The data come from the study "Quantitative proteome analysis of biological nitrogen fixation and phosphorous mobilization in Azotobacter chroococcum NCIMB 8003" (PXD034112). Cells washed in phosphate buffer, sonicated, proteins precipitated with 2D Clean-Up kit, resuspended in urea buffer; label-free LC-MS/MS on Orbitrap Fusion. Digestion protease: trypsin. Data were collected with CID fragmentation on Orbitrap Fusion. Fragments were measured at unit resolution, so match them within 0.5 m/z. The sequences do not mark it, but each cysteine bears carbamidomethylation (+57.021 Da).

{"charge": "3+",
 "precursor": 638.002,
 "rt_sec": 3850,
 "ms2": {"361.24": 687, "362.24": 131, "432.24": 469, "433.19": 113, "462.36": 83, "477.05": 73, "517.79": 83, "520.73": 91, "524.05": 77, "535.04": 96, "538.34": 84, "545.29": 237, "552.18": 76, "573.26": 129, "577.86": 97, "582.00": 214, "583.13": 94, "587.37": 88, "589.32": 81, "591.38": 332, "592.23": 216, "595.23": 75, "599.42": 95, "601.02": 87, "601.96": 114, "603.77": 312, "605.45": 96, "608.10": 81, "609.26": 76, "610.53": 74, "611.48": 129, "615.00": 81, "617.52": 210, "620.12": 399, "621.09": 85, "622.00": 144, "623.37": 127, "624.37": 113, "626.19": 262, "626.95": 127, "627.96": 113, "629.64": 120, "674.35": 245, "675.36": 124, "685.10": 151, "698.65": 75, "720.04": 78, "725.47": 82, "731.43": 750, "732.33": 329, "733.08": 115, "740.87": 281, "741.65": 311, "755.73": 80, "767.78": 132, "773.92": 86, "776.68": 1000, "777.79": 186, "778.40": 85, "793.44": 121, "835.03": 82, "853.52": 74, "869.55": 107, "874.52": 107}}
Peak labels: 361.24 is y3 | 362.24 is y3 isotope | 432.24 is y4 | 433.19 is y4 isotope | 535.04 is b10++ | 545.29 is y5 | 591.38 is b11++ | 620.12 is b12++ | 674.35 is y6 | 675.36 is y6 isotope | 731.43 is y7 | 732.33 is y7 isotope | 740.87 is b14++ | 776.68 is b15++ | 869.55 is b17++
Leading candidate: KMLFGM[Oxidation]GSLSLGELAGER
Reliability: uncertain, 55%
Other candidates: KM[Oxidation]LFGMGSLSLGELAGER - uncertain, 45%
Observed mass: 1910.984 Da